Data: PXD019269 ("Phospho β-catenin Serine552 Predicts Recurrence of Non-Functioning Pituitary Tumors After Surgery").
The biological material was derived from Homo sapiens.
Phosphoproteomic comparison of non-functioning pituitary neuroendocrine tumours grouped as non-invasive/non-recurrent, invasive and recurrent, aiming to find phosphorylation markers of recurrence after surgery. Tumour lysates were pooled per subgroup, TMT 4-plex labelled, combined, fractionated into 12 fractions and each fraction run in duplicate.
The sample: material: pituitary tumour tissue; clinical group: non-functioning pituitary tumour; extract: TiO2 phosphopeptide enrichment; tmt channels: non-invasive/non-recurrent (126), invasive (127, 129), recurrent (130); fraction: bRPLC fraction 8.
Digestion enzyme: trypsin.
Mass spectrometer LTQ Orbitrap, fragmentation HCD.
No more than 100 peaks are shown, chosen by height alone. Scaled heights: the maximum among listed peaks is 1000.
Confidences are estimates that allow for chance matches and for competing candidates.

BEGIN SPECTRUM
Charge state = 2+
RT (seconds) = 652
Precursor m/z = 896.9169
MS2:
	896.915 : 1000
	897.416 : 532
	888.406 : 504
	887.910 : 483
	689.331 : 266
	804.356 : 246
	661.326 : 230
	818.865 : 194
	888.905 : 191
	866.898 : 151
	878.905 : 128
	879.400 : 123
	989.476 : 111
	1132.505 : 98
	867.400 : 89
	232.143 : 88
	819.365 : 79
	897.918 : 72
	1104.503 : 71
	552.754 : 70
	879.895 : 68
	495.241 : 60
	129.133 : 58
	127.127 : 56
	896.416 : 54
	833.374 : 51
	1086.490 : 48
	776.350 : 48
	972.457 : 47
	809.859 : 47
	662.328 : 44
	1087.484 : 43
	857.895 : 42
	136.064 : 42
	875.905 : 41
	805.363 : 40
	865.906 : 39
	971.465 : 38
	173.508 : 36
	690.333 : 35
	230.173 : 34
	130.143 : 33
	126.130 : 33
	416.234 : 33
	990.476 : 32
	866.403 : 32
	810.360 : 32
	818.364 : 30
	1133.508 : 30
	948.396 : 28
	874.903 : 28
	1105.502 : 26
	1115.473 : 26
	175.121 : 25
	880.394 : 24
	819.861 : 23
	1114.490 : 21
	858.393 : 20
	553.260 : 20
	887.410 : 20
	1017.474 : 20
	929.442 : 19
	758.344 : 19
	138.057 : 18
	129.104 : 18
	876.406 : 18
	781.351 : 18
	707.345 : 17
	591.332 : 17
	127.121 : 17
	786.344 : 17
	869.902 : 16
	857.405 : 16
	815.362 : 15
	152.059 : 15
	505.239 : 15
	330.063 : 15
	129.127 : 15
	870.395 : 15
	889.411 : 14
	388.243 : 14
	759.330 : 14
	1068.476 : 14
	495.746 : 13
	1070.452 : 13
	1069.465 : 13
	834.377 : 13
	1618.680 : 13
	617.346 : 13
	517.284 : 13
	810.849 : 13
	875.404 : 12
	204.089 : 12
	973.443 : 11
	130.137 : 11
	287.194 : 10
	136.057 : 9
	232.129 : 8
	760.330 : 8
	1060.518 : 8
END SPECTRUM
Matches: {"[+229.1629]-GETGDDGRDGVGSEGR": "near certain, 99%"}
Modified residues: a TMT 6/10/11-plex tag on the N-terminus
Molecular formula: C66[13C]4H114N23[15N]O31
Monoisotopic mass: 1791.8186 Da
Share of listed intensity explained: 74%
Backbone bonds with an ion: 10 of 15
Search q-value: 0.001
Protein: Collagen alpha-3(VI) chain (COL6A3, P12111)
Protein positions: 2291-2306
Species: Homo sapiens
Order taken from the database: G4-D5, G7-R8, G10-V11, G12-E14
Identified fragments: 175.121 (y1), 232.143 (y2), 505.239 (y5), 661.326 (y7), 776.350 (y8), 989.476 (y10), 495.241 (y10++), 1104.503 (y11), 552.754 (y11++), 287.194 (b1), 416.234 (b2), 517.284 (b3), 689.331 (b5), 804.356 (b6), 1017.474 (b8), 1132.505 (b9), 781.351 (b14++), 809.859 (b15++), 758.344 (y8-H2O), 759.330 (y8-NH3), 971.465 (y10-H2O), 972.457 (y10-NH3), 1086.490 (y11-H2O), 786.344 (b6-H2O), 1114.490 (b9-H2O), 1115.473 (b9-NH3), 388.243 (a2), 887.910 (prec-H2O++), 896.915 (prec++), 126.130 (reporter), 127.121 (reporter), 127.127 (reporter), 129.127 (reporter), 129.133 (reporter), 130.137 (reporter), 130.143 (reporter), 495.746 (y10++ isotope), 553.260 (y11++ isotope), 662.328 (y7 isotope), 690.333 (b5 isotope), 760.330 (y8-NH3 isotope), 805.363 (b6 isotope), 810.360 (b15++ isotope), 888.406 (prec-H2O++ isotope), 888.905 (prec-H2O++ 2nd isotope), 889.411 (prec-H2O++ 3rd isotope), 897.416 (prec++ isotope), 897.918 (prec++ 2nd isotope), 990.476 (y10 isotope), 1105.502 (y11 isotope), 1133.508 (b9 isotope)